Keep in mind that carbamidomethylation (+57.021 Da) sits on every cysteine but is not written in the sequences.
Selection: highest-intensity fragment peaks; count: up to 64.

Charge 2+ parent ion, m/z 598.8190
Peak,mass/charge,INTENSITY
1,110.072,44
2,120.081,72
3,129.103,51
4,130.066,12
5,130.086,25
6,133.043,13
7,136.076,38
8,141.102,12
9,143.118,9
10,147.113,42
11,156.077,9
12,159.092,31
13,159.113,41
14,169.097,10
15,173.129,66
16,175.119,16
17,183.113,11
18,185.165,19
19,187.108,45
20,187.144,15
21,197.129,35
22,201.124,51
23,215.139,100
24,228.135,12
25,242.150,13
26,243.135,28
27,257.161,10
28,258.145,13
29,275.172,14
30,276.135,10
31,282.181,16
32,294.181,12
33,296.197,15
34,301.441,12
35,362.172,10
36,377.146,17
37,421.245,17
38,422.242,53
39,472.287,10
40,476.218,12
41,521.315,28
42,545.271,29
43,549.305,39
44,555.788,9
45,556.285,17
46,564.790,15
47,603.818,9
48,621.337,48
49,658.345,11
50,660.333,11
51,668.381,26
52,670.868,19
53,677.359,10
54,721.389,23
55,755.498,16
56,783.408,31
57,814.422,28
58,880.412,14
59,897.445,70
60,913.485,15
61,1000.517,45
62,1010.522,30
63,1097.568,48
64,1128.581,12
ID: VSLNDFVFQK
How sure: very high
Molecular formula: C56H85N13O16
Calculated mass: 1195.6237 Da
Precursor mass error: -0.2 ppm
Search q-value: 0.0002
Protein's organism: Danio rerio
Identified fragments: 120.081 is imm. F | 129.103 is y1-H2O | 130.086 is y1-NH3 | 147.113 is y1 | 159.113 is a2 | 169.097 is b2-H2O | 187.108 is b2 | 257.161 is y2-H2O | 258.145 is y2-NH3 | 275.172 is y2 | 282.181 is b3-H2O | 362.172 is DFV internal | 377.146 is NDF internal | 422.242 is y3 | 476.218 is NDFV internal | 521.315 is y4 | 668.381 is y5 | 783.408 is y6 | 880.412 is y7-NH3 | 897.445 is y7 | 1010.522 is y8 | 1097.568 is y9
Likely interfering peptide: EILTVLQSVHQPTGFK, 3+, precursor 599.67. Ions: 243.135 is b2 | 294.181 is y2 | 549.305 is y5 | 677.359 is y6 | 814.422 is y7 | 1128.581 is y10

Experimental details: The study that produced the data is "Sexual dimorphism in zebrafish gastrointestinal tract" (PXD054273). The sample was prepared from Danio rerio. Sample details: material: gastrointestinal tract. Enzyme: trypsin. The mass spectrometer used was Q Exactive HF, with HCD as the fragmentation method.